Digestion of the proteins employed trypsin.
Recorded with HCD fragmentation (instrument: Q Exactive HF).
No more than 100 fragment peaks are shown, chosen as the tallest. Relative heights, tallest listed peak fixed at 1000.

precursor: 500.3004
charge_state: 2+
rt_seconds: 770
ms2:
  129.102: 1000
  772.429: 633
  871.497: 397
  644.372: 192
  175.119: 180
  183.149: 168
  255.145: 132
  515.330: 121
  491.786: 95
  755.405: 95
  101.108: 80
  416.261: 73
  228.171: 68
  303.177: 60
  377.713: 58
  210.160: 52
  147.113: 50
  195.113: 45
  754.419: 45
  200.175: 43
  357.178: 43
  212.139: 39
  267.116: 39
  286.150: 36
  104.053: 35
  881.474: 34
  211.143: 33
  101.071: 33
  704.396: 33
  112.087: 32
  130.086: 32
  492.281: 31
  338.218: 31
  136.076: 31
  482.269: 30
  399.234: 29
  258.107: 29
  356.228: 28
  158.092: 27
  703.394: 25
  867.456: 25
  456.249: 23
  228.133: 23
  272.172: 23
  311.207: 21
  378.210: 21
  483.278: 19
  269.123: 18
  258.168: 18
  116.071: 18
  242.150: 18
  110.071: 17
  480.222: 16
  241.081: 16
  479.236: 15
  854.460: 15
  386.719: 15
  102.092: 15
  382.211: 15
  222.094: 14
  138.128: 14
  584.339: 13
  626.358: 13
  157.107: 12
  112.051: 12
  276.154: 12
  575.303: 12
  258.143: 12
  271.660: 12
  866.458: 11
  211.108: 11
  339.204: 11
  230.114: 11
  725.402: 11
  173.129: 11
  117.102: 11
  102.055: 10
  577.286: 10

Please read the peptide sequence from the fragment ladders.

The precursor at m/z 500.3004, charge 2+, has a neutral mass of 998.586 Da.

y ladder as read from the C-terminus, with water plus a proton (19.018) as the base:
y1 175.119: +156.101 = R
y2 303.177: +128.058 = Q
y3 416.261: +113.084 = L/I
y4 515.330: +99.069 = V
y5 644.372: +129.042 = E
y6 772.429: +128.057 = Q
y7 871.497: +99.068 = V
Intact peptide (MH+) less the final y ion: 128.10 = K

b ions, from the N-terminus, starting at a proton (1.007):
b2 228.171: +227.164 = a mass that would fit K + V
b3 356.228: +128.057 = Q
b5 584.339: +228.111 = a mass that would fit D + L/I, or E + V, or M + P
Interval from the last b ion to the full peptide (MH+ less H2O): 397.24 = a gap (residues unknown)

The match is the peptide KVQEVLQR. Its calculated mass is 998.587 Da. The masses do not tell L from I, so that choice is not read from the ladders.

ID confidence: 99%
Assigned peaks: 175.119 y1 +R | 303.177 y2 +Q | 416.261 y3 +L | 515.330 y4 +V | 258.168 y4²⁺ | 644.372 y5 +E | 772.429 y6 +Q | 386.719 y6²⁺ | 871.497 y7 +V | 228.171 b2 +KV | 356.228 b3 +Q | 584.339 b5 +EV | 157.107 y1-H2O | 158.092 y1-NH3 | 286.150 y2-NH3 | 399.234 y3-NH3 | 626.358 y5-H2O | 754.419 y6-H2O | 755.405 y6-NH3 | 377.713 y6-H2O²⁺ | 378.210 y6-NH3²⁺ | 210.160 b2-H2O | 211.143 b2-NH3 | 338.218 b3-H2O | 339.204 b3-NH3 | 101.108 a1 | 200.175 a2 | 491.786 precursor-NH3²⁺ | 228.133 int. VQ | 230.114 int. QE-CO | 242.150 int. LQ | 258.107 int. QE | 357.178 int. VQE | 101.071 imm. Q | 102.055 imm. E | 112.087 imm. R-NH3